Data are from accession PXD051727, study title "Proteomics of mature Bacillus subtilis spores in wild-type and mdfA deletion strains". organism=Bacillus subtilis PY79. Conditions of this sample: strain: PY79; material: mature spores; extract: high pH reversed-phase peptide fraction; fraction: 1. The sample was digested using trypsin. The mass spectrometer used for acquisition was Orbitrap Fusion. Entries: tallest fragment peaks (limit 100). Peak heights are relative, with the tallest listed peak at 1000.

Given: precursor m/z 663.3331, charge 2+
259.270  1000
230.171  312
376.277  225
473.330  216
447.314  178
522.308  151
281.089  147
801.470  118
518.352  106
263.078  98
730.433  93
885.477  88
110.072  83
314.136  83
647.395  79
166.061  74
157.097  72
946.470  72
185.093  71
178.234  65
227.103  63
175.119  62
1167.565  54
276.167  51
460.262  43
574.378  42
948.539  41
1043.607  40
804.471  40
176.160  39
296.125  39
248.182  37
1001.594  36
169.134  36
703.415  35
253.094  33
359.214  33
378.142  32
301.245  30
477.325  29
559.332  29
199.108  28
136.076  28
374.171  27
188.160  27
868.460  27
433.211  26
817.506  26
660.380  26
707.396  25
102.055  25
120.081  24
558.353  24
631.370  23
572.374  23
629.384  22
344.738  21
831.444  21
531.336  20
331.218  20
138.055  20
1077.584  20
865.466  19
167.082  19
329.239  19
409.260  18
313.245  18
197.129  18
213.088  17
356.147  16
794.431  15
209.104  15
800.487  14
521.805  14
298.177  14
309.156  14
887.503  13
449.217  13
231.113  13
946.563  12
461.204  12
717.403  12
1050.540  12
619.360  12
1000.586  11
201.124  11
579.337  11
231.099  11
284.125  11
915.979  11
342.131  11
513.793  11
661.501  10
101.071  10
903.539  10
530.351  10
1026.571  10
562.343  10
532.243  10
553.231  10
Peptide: SPEFAM(+15.99)EAAK(+229.16)
P(correct): 99%
Chemical formula: C55[13C]4H93N12[15N]O19S; Calculated monoisotopic mass: 1324.6536 Da; Explained intensity: 31%; Bonds covered: 8 of 9; Species: Bacillus subtilis; Precursor neutral mass: 1324.652 Da; Stretches of unproven order: S1-P2
Labelled peaks: cleaved tag 230.171; y1 376.277; y2 447.314; y6-CH4SO 801.470; y3 518.352; y5-CH4SO 730.433; b3 314.136; y4 647.395; a2 157.097; b2 185.093; y7-CH4SO 948.539; b3-H2O 296.125; a4 433.211; Imm-E 102.055; Imm-F 120.081; y4-H2O 629.384; y8-CH4SO 1077.584; y6 865.466; b2-H2O 167.082; y5 794.431; b4 461.204; b5 532.243